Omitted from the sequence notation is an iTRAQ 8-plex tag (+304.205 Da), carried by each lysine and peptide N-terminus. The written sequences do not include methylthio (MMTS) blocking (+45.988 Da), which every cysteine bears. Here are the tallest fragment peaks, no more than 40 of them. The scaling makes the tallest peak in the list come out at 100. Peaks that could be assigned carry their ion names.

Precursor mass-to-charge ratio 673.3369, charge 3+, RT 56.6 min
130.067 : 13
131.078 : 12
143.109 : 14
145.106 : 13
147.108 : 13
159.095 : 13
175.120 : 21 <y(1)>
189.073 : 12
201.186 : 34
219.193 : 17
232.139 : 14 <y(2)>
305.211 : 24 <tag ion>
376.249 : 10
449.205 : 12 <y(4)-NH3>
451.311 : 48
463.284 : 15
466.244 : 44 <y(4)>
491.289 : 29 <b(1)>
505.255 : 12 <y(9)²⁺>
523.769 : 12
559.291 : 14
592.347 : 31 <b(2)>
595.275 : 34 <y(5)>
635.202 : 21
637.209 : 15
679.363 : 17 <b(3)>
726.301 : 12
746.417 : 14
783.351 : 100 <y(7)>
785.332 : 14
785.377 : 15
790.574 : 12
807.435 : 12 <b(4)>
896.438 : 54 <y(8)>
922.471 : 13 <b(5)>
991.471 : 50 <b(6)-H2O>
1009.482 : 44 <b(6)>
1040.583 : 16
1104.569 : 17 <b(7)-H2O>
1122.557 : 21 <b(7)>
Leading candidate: WTSQDSLLGMEFSGR
Probability: 99%
Precursor mass error: +0.3 ppm | Matched intensity: 61% | Bonds covered: 12 of 14 | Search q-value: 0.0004 | From protein: Fatty acid synthase (FASN, P49327) | Protein positions: 1592-1606 | Taxon: Homo sapiens | Order taken from the database: G9-M10, F12-S13

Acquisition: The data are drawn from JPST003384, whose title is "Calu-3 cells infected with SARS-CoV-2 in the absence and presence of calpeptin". Sample: Homo sapiens. The sample: strain: Calu-3; material: cells. The proteins were cleaved with trypsin. Note that the instrument was TripleTOF 5600.